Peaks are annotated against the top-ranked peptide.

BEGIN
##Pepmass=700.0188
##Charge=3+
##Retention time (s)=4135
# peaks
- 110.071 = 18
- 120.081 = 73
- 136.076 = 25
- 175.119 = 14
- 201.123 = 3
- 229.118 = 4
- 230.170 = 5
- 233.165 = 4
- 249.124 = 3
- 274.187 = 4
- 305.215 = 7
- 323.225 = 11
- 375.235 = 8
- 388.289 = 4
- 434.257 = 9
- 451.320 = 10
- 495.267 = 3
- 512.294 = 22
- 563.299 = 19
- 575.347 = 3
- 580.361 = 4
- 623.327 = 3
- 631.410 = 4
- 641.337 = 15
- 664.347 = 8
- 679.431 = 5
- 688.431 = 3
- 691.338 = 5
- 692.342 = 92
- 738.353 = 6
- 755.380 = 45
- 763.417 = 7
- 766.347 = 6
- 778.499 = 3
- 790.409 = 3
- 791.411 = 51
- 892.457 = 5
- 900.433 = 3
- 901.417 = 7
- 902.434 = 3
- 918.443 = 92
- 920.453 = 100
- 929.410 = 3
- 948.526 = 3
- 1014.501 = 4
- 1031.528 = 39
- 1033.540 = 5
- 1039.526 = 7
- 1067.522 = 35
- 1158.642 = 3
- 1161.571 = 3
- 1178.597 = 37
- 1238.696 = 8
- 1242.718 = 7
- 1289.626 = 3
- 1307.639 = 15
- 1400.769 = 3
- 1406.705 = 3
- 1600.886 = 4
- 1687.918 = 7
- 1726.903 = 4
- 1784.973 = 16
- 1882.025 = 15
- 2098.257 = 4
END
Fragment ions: 175.119 (y1+); 274.187 (y2+); 375.235 (y3+); 512.294 (y4+); 641.337 (y5+); 755.380 (y6+); 918.443 (y7+); 1031.528 (y8+); 1178.597 (y9+); 1307.639 (y10+); 1406.705 (y11+); 434.257 (b1+); 563.299 (b2+); 692.342 (b3+); 791.411 (b4+); 920.453 (b5+); 1067.522 (b6+); 495.267 (y4-NH3+); 623.327 (y5-H2O+); 738.353 (y6-NH3+); 900.433 (y7-H2O+); 901.417 (y7-NH3+); 1014.501 (y8-NH3+); 1161.571 (y9-NH3+); 1289.626 (y10-H2O+); 664.347 (a3+); 763.417 (a4+); 892.457 (a5+); 1039.526 (a6+); 201.123 (internal TV); 229.118 (internal EV); 110.071 (immonium H); 120.081 (immonium F); 136.076 (immonium Y); 305.215 (whole tag)
Ranked matches: {"(tmtpro)-EEEVEFLYNEHTVR": 0.99}
Mods: a TMTpro tag on the N-terminus
Elemental formula: C87[13C]7H141N21[15N]2O31
Error: +0.3 ppm
Share of listed intensity explained: 83%
Cleavages seen: 13 of 13
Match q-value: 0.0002
Organism: Rattus norvegicus
Precursor neutral mass: 2097.035 Da
Residues the ladder does not order: none
Probably mixed in: (tmtpro)-AAQLC(cam)GAGM(ox)AAVVEK(tmtpro) [z=3] - 451.320 (y1+); 575.347 (b3+); 580.361 (y2+); 679.431 (y3+); 688.431 (b4+); 778.499 (y4+); 1033.540 (b8+)

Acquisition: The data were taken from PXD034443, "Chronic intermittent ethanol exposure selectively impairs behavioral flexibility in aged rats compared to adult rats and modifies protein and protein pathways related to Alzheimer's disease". The biological material was derived from Rattus norvegicus. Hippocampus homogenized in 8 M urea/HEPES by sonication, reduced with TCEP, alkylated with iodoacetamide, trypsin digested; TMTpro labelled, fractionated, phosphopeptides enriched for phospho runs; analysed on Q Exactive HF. Sample details: material: hippocampus; time: young adult (8 weeks old at start); tmt mix: ethanol gavage and water gavage rats; fraction: 6. Proteins were subjected to digestion with trypsin. The peptides were measured on Q Exactive HF.